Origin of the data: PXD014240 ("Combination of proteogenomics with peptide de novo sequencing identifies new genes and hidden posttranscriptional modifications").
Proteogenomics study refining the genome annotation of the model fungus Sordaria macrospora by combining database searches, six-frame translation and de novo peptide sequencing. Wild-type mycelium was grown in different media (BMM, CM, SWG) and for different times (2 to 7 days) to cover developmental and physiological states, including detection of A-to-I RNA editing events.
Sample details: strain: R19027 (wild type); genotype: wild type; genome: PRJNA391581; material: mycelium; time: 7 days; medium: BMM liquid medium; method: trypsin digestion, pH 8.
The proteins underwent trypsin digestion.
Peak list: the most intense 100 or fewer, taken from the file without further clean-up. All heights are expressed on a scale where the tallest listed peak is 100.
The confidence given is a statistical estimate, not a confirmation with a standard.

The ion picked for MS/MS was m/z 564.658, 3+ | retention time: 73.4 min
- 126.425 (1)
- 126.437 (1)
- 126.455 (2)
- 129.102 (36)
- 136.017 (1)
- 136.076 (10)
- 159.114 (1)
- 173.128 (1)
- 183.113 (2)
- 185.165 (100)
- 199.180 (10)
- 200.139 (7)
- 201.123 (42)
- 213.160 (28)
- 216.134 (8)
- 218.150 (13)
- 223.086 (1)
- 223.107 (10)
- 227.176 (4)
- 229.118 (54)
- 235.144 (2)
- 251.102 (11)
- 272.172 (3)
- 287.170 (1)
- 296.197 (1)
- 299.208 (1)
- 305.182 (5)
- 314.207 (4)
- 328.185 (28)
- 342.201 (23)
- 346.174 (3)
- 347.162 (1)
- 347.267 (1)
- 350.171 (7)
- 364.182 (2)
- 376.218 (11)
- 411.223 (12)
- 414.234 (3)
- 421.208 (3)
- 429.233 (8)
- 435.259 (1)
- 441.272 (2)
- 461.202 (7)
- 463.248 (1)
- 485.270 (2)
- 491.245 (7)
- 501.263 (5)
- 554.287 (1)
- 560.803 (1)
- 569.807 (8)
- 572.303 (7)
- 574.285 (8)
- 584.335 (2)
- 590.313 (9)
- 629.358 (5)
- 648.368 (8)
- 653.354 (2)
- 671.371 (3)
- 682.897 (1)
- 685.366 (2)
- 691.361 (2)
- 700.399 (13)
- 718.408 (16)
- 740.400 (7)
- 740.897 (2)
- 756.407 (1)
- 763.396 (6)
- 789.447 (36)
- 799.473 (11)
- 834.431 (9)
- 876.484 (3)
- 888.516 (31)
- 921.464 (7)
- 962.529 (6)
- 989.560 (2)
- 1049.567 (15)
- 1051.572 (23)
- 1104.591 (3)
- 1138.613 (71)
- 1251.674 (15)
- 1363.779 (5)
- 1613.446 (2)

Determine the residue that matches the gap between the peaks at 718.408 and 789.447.
The gap is 71.039, which matches alanine (A), residue mass 71.037.

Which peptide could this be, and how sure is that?
VLDLISYVAKVDASKA, 99%

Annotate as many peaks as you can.
y2 at 218.15, y3 at 305.18, y4 at 376.22, y5 at 491.25, y6 at 590.31, y7 at 718.41, y8 at 789.45, y9 at 888.52, y10 at 1051.57, y11 at 1138.61, y11++ at 569.81, y13++ at 682.90, y14++ at 740.40, b2 at 213.16, b3 at 328.19, b4 at 441.27, y2-H2O at 200.14, y2-NH3 at 201.12, y3-H2O at 287.17, y6-H2O at 572.30, y7-H2O at 700.40, y11-H2O++ at 560.80, a2 at 185.17, internal LI-CO at 199.18, internal SK at 216.13, internal SY-CO at 223.11, internal LI at 227.18, internal LD at 229.12, internal SY at 251.10, internal LIS-H2O at 296.20, internal VAK at 299.21, internal LIS at 314.21, internal LDL at 342.20, internal SYV at 350.17, internal AKVD at 414.23, internal SYVA at 421.21, internal DLIS at 429.23, Imm-Y at 136.08, y14++ isotope at 740.90

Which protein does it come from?
Glyceraldehyde-3-phosphate dehydrogenase (GPD, Q8WZN0), residues 323 to 338.